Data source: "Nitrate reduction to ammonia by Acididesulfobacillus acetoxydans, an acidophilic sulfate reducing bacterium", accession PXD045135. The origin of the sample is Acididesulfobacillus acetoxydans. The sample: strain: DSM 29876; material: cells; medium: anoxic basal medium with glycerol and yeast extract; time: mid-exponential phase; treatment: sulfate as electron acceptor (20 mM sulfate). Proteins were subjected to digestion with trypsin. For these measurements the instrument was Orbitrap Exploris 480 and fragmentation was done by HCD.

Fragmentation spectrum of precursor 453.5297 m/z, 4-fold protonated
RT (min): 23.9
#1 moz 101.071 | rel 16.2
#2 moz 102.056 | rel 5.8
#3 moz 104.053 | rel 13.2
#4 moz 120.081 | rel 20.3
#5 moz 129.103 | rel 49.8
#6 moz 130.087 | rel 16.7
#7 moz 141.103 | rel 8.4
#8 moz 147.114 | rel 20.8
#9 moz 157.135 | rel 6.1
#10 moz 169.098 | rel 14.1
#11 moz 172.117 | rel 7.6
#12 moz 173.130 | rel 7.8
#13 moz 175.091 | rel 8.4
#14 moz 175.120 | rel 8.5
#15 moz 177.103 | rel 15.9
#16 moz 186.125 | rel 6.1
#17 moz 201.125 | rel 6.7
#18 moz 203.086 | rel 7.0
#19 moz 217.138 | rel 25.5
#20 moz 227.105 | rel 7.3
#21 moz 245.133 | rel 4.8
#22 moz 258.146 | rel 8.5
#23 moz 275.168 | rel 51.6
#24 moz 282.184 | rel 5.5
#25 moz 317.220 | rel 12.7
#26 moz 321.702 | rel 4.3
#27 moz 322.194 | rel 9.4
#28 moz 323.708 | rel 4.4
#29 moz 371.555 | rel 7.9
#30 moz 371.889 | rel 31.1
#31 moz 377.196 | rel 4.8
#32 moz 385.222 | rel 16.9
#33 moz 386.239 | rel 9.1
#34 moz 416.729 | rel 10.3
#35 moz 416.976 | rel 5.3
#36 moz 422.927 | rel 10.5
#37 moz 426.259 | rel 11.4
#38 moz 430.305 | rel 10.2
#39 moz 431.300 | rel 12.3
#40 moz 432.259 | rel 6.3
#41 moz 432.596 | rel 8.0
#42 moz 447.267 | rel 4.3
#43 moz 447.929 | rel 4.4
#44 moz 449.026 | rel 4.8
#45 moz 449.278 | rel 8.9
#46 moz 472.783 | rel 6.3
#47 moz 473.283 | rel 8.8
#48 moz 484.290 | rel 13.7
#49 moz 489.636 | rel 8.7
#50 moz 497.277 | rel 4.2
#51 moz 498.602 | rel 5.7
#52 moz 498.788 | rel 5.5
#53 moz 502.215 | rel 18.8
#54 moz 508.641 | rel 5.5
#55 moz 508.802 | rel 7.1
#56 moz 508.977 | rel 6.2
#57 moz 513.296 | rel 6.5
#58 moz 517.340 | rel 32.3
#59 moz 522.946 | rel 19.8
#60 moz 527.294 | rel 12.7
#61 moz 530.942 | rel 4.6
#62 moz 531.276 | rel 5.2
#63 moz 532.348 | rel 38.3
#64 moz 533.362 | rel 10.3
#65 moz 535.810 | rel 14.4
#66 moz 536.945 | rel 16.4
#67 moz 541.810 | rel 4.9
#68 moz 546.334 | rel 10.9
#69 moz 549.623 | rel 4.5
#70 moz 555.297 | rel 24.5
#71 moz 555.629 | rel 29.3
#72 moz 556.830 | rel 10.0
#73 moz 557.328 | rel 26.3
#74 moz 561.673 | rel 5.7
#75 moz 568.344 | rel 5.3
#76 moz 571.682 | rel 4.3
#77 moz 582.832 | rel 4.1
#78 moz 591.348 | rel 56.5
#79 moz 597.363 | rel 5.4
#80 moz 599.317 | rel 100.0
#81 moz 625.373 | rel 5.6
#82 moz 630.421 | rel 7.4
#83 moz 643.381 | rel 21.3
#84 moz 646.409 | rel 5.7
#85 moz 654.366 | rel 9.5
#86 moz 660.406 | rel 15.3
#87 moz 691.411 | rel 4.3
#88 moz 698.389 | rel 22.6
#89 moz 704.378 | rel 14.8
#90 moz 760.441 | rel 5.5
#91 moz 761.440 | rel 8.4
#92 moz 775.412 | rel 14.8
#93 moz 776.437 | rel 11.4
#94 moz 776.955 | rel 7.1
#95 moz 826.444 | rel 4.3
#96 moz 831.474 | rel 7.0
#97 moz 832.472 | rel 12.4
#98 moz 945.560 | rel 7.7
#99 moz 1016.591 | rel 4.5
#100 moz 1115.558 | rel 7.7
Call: VLRIDRENGKISLGLK
Probability: 0.99
Species: Acididesulfobacillus acetoxydans
Fragment ions:
Imm-E	102.056
y1-H2O	129.103
y1-NH3	130.087
y1	147.114
y3	317.220
y4	430.305
b11+++	432.259
b11+++ isotope	432.596
parent-H2O++++	449.026
parent-NH3++++	449.278
b8++	498.788
y5	517.340
b9++	527.294
b10-NH3++	582.832
b10++	591.348
b5	597.363
y6	630.421
b12++	691.411
b14++	776.437
Probable second peptide in the scan: RIDVDVQTGKVK, charge 3, m/z 453.27; its peaks: b3 385.222, y4 431.300, b4 484.290, y5 532.348, b5 599.317, y6 660.406, b6 698.389, b7 826.444